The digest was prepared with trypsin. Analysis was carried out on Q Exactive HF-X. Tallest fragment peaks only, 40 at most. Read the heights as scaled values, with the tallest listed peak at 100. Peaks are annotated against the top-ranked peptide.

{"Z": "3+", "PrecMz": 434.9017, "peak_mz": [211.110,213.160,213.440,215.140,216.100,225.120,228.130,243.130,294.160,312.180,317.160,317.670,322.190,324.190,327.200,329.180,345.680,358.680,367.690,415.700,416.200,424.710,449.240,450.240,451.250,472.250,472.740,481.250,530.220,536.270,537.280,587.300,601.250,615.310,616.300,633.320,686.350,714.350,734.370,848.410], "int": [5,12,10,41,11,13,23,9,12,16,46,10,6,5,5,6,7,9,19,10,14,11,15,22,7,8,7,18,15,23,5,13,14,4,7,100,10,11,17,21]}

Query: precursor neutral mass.
1301.683 Da, i.e. (m/z − 1.00728) × 3.

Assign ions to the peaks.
[(312.180, "y2"), (449.240, "y3"), (225.120, "y3²⁺"), (536.270, "y4"), (633.320, "y5"), (317.160, "y5²⁺"), (734.370, "y6"), (367.690, "y6²⁺"), (848.410, "y7"), (424.710, "y7²⁺"), (481.250, "y8²⁺"), (243.130, "b2"), (615.310, "y5-H2O"), (616.300, "y5-NH3"), (358.680, "y6-H2O²⁺"), (415.700, "y7-H2O²⁺"), (416.200, "y7-NH3²⁺"), (472.250, "y8-H2O²⁺"), (472.740, "y8-NH3²⁺"), (324.190, "b3-H2O"), (215.140, "a2"), (213.160, "LV internal"), (327.200, "VLN internal"), (329.180, "LNT internal")]

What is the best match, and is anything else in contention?
* ELVLNTPSHHR | secure, 99%

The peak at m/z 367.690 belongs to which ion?
For m/z 367.690, the assignment is y6²⁺: the last 6 residues (TPSHHR), charge 2+.

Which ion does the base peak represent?
The peak at m/z 633.320 is y5: the last 5 residues (PSHHR), charge 1+.

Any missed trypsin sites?
None.

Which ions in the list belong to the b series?
b2.